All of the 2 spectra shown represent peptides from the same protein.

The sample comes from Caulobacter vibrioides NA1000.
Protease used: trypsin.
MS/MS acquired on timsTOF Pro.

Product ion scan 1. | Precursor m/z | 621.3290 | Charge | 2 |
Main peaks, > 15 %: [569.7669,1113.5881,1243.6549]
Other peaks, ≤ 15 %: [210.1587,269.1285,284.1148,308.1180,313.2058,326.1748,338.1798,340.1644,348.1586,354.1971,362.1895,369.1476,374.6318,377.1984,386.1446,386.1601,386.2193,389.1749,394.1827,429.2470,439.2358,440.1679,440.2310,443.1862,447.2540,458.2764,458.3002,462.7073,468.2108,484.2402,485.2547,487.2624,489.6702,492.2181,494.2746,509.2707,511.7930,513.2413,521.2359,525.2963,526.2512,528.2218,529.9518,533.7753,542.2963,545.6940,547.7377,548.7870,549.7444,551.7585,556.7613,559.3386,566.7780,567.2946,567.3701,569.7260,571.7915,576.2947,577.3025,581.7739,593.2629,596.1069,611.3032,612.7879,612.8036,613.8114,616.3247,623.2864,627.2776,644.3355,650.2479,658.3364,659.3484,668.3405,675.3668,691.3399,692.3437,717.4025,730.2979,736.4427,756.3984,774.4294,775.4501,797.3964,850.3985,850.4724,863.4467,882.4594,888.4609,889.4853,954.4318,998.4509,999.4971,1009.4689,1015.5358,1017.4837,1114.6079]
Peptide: GAPQNVVENVSK 99%
Explained peaks: 447.25 [y4]; 576.29 [y5]; 675.37 [y6]; 338.18 [y6²⁺]; 774.43 [y7]; 888.46 [y8]; 1113.59 [y10]; 468.21 [b5]; 567.29 [b6]; 429.25 [y4-H2O]; 658.34 [y6-NH3]; 999.50 [y9-NH3]; 548.79 [y10-NH3²⁺]; 612.80 [precursor-NH3²⁺]

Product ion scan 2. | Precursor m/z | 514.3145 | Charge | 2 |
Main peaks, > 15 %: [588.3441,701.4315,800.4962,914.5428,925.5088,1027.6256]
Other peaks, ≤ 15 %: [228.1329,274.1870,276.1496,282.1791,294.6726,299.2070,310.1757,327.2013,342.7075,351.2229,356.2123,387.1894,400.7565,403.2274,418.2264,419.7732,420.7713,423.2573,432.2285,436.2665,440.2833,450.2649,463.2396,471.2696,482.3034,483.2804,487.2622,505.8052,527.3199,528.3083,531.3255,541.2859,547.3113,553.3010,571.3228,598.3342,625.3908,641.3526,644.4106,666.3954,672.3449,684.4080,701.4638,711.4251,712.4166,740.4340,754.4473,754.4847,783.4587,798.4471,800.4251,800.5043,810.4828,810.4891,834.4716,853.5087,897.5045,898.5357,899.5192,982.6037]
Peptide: INVIK(cam)EVR 90%
Explained peaks: 274.19 [y2]; 403.23 [y3]; 588.34 [y4]; 294.67 [y4²⁺]; 701.43 [y5]; 351.22 [y5²⁺]; 800.50 [y6]; 400.76 [y6²⁺]; 914.54 [y7]; 228.13 [b2]; 327.20 [b3]; 440.28 [b4]; 625.39 [b5]; 754.45 [b6]; 853.51 [b7]; 571.32 [y4-NH3]; 684.41 [y5-NH3]; 342.71 [y5-NH3²⁺]; 783.46 [y6-NH3]; 897.50 [y7-NH3]; 310.18 [b3-NH3]; 423.26 [b4-NH3]; 299.21 [a3]; 505.81 [precursor-NH3²⁺]; 1027.63 [precursor]; 527.32 [int VIK(cam)E]

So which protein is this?
Large ribosomal subunit protein bL12 (rplL, B8GZW2).

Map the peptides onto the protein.
INVIKEVR (72-79), GAPQNVVENVSK (96-107).

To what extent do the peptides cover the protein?
20/127 residues (16%).